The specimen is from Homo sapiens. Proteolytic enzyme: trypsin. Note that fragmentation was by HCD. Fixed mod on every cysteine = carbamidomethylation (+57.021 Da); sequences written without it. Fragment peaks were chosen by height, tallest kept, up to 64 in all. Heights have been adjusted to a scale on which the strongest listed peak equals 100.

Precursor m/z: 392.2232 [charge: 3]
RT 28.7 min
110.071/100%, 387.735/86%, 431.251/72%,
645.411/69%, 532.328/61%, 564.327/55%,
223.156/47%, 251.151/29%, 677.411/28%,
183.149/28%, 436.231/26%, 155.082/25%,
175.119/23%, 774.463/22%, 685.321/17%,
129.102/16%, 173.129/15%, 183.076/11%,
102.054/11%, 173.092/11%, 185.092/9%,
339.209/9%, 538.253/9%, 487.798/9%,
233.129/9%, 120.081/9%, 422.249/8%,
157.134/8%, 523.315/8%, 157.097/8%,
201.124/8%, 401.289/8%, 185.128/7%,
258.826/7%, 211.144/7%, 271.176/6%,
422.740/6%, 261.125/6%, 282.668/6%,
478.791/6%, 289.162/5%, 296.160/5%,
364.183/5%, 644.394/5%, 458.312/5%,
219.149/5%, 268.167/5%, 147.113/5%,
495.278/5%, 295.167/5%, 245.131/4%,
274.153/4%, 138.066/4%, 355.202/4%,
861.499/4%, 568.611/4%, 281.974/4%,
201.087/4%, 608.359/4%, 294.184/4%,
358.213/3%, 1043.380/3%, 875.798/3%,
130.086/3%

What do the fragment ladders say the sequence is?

The neutral mass is 1173.648 Da for the 3+ precursor at m/z 392.2232.

From a start of water plus a proton (19.018), the y ions read from the C-terminal end:
y1 175.119: +156.101 = R
y2 289.162: +114.043 = N
y3 436.231: +147.069 = F
y4 564.327: +128.096 = K
y5 677.411: +113.084 = L/I
y6 774.463: +97.052 = P
y7 861.499: +87.036 = S
Remainder from the last y ion to MH+: 313.16 = an unassigned stretch

Reading, N- to C-terminus: [gap 313.16]SPLKFNR (unresolved stretches are given as masses). Mass does not tell L from I, so L stands for either.

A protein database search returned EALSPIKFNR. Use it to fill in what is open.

Gap 313.16 -> EAL (313.164)
Whole peptide: calculated 1173.651 Da, measured 1173.648.

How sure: 99%
Identified fragments:
ion	m/z
a(1)	102.054
immonium F	120.081
int(SP-CO)	157.097
int(AL-CO)	157.134
a(2)	173.092
int(LS-CO)	173.129
y(1)	175.119
b(2)-H2O	183.076
int(PI-CO)	183.149
int(SP)	185.092
int(AL)	185.128
b(2)	201.087
int(LS)	201.124
int(PI)	211.144
y(4)-NH3++	274.153
y(4)++	282.668
y(2)	289.162
b(3)-H2O	296.160
y(5)++	339.209
y(6)++	387.735
y(7)-H2O++	422.249
y(7)-NH3++	422.740
y(7)++	431.251
y(3)	436.231
y(8)-H2O++	478.791
y(8)++	487.798
y(9)++	523.315
y(4)	564.327
y(5)	677.411
y(6)	774.463
y(7)	861.499